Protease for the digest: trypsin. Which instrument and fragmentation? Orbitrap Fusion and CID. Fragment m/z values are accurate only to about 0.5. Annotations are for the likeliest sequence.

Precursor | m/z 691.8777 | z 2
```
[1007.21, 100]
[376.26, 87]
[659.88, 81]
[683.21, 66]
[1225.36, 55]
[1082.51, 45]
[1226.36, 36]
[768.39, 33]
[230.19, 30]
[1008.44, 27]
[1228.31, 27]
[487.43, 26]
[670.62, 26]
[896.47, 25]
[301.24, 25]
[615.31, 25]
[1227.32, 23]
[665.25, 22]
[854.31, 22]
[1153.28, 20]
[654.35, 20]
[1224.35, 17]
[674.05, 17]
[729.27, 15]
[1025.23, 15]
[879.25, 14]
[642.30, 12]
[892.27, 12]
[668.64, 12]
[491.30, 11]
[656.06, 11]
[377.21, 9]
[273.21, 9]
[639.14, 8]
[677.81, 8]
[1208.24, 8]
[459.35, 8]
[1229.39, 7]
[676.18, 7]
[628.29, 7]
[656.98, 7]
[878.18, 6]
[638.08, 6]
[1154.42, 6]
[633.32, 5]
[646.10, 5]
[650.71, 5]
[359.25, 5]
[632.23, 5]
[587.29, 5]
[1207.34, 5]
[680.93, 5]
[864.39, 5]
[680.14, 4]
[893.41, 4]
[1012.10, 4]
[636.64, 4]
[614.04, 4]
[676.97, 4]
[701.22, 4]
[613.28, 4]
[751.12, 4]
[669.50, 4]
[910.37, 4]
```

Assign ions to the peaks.
a1 273.21
b1 301.24
y1-NH3 359.25
y1 376.26
y1 13C 377.21
a2 459.35
b2 487.43
y2 491.30
a3 587.29
b3 615.31
y3 654.35
parent-H2O++ 683.21
b4 729.27
y4 768.39
a5 864.39
y5 896.47
y6 1082.51

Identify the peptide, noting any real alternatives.
[+229.1629]-AWQNYDK[+229.1629] 99%

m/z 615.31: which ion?
m/z 615.31: b3, the first 3 residues (AWQ), charge 1+.

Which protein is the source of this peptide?
Kinetochore-associated protein 1 (KNTC1, P50748), residues 1368 to 1374.

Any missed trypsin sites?
Count: 0.

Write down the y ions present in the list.
y1, y2, y3, y4, y5 and y6.